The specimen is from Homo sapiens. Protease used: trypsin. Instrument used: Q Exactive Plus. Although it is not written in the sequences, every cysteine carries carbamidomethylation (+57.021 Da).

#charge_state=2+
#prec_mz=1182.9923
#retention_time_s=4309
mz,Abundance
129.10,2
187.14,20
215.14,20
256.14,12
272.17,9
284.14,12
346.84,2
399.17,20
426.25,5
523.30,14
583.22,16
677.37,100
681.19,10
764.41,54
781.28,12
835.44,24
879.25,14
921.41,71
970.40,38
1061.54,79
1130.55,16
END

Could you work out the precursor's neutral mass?
2363.970 Da, which is the difference m/z − 1.00728 multiplied by 2.

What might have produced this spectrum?
TLLPWDS(ph)DES(ph)PEASPGPPGPR, near certain

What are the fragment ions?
{"272.17": "y2", "426.25": "y4", "523.30": "y5", "677.37": "y7", "764.41": "y8", "835.44": "y9", "1061.54": "y11", "215.14": "b2", "1130.55": "y12-H3PO4", "970.40": "y18-H3PO4++", "187.14": "a2", "256.14": "internal PW-CO", "284.14": "internal PW", "399.17": "internal PWD", "681.19": "internal PWDS(ph)D"}

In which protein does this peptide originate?
Histone-lysine N-methyltransferase 2B (KMT2B, Q9UMN6), residues 1026 to 1046.

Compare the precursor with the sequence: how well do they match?
The calculated m/z equals 1182.9929; accordingly, the error equals -0.5 ppm.

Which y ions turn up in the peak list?
y2, y4, y5, y7, y8, y9 and y11.

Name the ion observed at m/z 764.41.
The identity of the m/z 764.41 peak is y8: the last 8 residues (SPGPPGPR), charge 1+.